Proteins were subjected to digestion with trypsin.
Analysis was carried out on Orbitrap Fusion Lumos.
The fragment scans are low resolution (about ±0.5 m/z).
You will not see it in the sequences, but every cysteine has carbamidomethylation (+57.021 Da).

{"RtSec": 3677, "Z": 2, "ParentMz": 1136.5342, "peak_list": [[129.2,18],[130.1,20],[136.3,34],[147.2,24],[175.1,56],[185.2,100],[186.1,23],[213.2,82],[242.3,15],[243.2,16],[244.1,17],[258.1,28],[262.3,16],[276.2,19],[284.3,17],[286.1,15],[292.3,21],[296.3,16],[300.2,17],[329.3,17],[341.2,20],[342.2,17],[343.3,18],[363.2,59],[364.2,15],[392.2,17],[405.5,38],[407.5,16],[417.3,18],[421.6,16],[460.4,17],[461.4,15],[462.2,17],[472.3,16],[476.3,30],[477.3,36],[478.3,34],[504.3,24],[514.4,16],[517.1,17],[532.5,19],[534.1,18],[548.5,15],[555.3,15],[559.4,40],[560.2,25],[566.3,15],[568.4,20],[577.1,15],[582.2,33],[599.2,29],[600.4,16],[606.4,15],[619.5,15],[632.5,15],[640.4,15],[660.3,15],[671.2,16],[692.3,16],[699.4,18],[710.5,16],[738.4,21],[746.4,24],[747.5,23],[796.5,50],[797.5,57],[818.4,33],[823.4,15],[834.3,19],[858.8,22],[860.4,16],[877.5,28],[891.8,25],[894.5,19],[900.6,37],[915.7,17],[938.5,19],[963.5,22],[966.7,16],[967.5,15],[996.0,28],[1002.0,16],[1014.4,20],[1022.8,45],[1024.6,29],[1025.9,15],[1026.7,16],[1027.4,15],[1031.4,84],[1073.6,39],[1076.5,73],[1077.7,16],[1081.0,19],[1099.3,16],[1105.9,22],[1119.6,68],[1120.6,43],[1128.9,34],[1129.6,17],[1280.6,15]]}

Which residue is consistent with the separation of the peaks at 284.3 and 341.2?
Gap: 56.9 | Match: glycine (G) | Residue mass: 57.0

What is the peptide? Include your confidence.
  IVAGYQNNDSWLDRYNSEK: 0.99

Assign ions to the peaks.
mz,ion
130.1,y1-NH3
136.3,imm. Y
147.2,y1
185.2,a2
213.2,b2
276.2,y2
284.3,b3
341.2,b4
363.2,y3
364.2,y3 iso1
476.3,a5
477.3,y4
504.3,b5
632.5,b6
640.4,y5
746.4,b7
796.5,y6
860.4,b8
966.7,y15++
1024.6,y8

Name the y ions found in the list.
y1, y2, y3, y4, y5, y6, y8 and y15.

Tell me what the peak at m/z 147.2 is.
m/z 147.2 is y1: the last residue (K), charge 1+.

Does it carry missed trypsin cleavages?
1 left uncut: after R14.

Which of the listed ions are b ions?
b2, b3, b4, b5, b6, b7 and b8.